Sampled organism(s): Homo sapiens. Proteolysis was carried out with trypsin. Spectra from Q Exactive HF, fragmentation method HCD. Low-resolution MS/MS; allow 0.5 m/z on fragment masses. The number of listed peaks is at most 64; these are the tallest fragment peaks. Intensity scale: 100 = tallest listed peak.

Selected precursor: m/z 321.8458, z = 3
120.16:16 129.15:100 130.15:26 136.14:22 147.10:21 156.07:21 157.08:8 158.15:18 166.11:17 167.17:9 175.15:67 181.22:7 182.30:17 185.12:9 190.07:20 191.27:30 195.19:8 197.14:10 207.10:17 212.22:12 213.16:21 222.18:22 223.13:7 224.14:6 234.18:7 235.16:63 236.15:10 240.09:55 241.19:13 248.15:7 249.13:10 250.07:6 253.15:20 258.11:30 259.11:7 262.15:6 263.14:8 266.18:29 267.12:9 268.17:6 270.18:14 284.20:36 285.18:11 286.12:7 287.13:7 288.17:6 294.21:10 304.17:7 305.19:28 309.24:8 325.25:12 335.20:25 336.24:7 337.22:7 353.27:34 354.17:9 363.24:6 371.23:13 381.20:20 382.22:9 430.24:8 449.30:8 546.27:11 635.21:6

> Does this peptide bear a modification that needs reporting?
Nope.

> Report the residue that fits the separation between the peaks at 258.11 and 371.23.
For a gap of 113.12, the match is leucine or isoleucine (L/I), with residue mass 113.08.

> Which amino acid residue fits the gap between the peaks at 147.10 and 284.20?
Difference 137.10, in line with histidine (H) (residue mass 137.06).

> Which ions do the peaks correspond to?
147.10 = y1; 284.20 = y2; 381.20 = y3; 191.27 = y3^2; 258.11 = b2; 371.23 = b3; 129.15 = y1-H2O; 266.18 = y2-H2O; 363.24 = y3-H2O; 353.27 = b3-H2O or y6^2

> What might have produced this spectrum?
EKIPDPHK - 98%

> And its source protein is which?
Oxaloacetate tautomerase FAHD1, mitochondrial (FAHD1, Q6P587), residues 135 to 142.

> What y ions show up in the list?
y1, y2 and y3.

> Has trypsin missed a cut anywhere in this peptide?
Missed after K2; count 1.